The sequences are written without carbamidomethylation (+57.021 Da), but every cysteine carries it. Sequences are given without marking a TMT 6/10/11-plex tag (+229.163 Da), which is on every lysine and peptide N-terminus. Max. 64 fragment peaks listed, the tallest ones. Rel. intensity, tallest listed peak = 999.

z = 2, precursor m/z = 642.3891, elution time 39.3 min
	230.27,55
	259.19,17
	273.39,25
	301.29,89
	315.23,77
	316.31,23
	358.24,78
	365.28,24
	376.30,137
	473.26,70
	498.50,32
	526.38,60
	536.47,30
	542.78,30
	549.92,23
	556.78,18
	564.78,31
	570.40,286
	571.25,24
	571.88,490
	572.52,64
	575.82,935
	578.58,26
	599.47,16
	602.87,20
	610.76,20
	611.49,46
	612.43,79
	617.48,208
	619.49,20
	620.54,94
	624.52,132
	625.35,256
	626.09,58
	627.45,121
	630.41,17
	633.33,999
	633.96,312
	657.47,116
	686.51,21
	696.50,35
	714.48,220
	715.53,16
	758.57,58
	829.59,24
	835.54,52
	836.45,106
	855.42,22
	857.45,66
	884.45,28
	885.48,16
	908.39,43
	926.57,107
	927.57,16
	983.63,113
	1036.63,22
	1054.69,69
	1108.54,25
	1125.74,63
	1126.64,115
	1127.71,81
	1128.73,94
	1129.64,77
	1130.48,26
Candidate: AGPATSPPK (prob. 99%)
Modified residues: only the fixed ones; Elemental formula: C52[13C]8H100N12[15N]2O16; Mass error: -1.1 ppm; Share of listed intensity explained: 39%; Bond coverage: 8 of 8; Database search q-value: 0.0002; Source protein: Nucleolar pre-ribosomal-associated protein 1 (URB1, O60287); Position in protein: 1092-1100; Order taken from the database: none
Fragment matches: a1 (273.39), b1 (301.29), b2 (358.24), y1 (376.30), y2 (473.26), b4 (526.38), y3 (570.40), y3 isotope (571.25), b5 (627.45), precursor-18^2 (633.33), y4 (657.47), a6 (686.51), b6-18 (696.50), b6 (714.48), b6 isotope (715.53), y5 (758.57), y6 (829.59), y7 (926.57), y7 isotope (927.57), y8 (983.63)

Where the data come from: Organism of origin: Homo sapiens. Peptides were produced with trypsin as the protease. These are CID spectra acquired on Orbitrap Fusion Lumos. Low-resolution MS/MS; allow 0.5 m/z on fragment masses.